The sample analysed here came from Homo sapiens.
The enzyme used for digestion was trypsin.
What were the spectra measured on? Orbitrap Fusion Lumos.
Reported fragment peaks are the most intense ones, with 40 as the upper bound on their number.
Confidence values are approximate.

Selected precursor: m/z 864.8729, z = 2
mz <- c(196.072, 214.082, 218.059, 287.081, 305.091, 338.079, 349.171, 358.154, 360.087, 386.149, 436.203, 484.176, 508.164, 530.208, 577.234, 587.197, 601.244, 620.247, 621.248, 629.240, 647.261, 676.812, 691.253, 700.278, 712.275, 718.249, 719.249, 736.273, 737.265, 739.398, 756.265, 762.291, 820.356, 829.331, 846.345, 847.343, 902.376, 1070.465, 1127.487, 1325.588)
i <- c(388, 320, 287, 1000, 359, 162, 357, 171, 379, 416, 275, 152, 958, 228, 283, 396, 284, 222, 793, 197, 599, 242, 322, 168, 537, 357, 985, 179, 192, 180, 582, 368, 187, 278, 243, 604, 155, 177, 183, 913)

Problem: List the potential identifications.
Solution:
#1 GC[Carbamidomethyl]SVPTGPATTIC[Trioxidation]SSDK 0.90

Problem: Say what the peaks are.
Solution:
ion	m/z
b2	218.059
b3-18	287.081
b3	305.091
y3	349.171
b4-18	386.149
y4	436.203
y5	587.197
y6	700.278
y8	902.376
y10	1070.465
y11	1127.487
y13	1325.588

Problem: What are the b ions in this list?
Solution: b2 and b3.